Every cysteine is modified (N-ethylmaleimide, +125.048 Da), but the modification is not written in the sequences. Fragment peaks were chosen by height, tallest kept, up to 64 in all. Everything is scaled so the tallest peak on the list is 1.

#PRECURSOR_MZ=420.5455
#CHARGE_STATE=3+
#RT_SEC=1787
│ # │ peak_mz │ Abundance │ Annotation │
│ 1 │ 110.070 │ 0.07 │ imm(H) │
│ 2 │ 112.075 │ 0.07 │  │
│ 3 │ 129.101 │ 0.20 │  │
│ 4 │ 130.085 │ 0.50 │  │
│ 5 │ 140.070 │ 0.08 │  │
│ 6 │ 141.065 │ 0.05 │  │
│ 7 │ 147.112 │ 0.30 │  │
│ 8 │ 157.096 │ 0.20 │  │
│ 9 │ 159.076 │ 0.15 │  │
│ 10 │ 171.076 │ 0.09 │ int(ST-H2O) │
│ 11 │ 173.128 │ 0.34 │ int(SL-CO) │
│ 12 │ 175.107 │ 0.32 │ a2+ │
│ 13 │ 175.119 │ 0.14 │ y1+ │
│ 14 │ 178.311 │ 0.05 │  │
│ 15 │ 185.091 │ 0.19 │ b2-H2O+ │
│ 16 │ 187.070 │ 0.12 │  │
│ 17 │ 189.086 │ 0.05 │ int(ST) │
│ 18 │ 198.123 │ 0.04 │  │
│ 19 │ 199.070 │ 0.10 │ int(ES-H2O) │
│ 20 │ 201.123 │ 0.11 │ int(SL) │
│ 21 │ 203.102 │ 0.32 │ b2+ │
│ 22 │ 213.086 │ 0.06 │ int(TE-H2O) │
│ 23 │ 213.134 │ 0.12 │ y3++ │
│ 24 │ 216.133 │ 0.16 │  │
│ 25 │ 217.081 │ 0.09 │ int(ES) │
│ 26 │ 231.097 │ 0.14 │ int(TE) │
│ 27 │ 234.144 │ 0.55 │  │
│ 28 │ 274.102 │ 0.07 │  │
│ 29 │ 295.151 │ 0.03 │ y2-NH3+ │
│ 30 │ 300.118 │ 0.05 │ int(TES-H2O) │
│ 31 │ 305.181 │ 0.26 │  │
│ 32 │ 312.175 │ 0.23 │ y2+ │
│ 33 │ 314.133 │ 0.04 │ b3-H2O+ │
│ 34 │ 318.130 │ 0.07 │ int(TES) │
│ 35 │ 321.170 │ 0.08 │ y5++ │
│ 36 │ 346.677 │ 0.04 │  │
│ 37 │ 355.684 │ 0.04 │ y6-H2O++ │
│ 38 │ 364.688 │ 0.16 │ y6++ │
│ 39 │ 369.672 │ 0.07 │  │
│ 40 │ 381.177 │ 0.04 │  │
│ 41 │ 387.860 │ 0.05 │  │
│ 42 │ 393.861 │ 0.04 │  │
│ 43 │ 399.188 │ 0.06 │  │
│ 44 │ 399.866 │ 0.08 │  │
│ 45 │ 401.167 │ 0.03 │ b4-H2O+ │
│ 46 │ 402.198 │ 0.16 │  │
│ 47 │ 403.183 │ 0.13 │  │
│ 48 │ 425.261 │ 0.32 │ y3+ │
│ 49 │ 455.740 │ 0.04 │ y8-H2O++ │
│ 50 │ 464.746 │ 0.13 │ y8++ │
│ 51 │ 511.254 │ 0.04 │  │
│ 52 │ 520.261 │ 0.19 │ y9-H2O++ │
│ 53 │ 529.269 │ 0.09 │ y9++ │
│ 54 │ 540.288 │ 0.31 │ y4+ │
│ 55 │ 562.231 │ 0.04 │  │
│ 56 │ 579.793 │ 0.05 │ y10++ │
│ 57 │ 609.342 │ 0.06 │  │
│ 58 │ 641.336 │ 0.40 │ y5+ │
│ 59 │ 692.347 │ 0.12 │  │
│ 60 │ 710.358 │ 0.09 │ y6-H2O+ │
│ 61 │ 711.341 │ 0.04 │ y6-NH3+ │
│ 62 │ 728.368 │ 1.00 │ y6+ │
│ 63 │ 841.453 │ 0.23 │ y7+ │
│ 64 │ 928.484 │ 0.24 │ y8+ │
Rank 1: TTESLSTDLHR, confident, 99%
PTMs: none
Elemental formula: C51H86N16O21
Theoretical neutral mass: 1258.6153 Da
Precursor mass error: -0.5 ppm
Share of listed intensity explained: 62%
Precursor neutral mass: 1258.615 Da
Order not fixed by the main ion series: none

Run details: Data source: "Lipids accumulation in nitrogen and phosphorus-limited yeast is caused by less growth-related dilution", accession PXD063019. The study's record names Yarrowia lipolytica and Rhodotorula toruloides. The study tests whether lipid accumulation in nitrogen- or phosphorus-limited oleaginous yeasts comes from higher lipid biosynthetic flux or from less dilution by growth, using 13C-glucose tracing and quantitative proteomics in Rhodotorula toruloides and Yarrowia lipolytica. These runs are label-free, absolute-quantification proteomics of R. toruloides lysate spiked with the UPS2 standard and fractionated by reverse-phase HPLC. Experimental condition: strain: IFO0880; material: cells; method: label-free data-dependent acquisition, Orbitrap Fusion Lumos. The peptides come from proteins digested with trypsin. Fragmentation: HCD.